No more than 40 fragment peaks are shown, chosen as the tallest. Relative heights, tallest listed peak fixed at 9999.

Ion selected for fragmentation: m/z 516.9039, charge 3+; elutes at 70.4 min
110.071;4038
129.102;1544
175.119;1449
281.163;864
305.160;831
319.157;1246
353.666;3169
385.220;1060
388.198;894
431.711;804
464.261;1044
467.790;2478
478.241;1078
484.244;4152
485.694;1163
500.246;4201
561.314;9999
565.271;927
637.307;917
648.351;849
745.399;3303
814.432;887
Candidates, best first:
  RLDDHS[+79.9663]PSPAAFR [99%]
Elemental formula: C63H98N21O23P
Backbone bonds with an ion: 8 of 12
Protein match: Early ELOngation arrest (eelo-1, Q9BKQ7)
Location: 64-76
Measured neutral mass: 1547.690 Da
Labelled peaks:
| m/z | ion |
|---|---|
| 110.071 | imm(H) |
| 175.119 | y1 |
| 281.163 | y5^2+ |
| 305.160 | y2-NH3 |
| 319.157 | b5^2+ |
| 353.666 | b6-H3PO4^2+ |
| 385.220 | b3 |
| 464.261 | y4 |
| 484.244 | precursor-H3PO4^3+ |
| 485.694 | b8-H2O^2+ |
| 500.246 | b4 |
| 561.314 | y5 |
| 565.271 | b11-H3PO4^2+ |
| 637.307 | b5 |
| 648.351 | y6 |
| 745.399 | y7 |

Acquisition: Organism(s): Caenorhabditis elegans. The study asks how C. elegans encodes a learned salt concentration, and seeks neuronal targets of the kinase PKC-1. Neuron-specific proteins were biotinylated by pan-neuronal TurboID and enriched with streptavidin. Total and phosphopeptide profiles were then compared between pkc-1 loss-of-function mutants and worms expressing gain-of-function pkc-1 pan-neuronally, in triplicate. Experimental condition: material: whole animals, neuronal proteins labelled by TurboID; genotype: pan-neuronal pkc-1(A160E) gain of function; pan-neuronal TurboID; time: young adult; extract: streptavidin-enriched proteins, phosphopeptides. Digestion: trypsin. Recorded with HCD fragmentation (instrument: Q Exactive HF).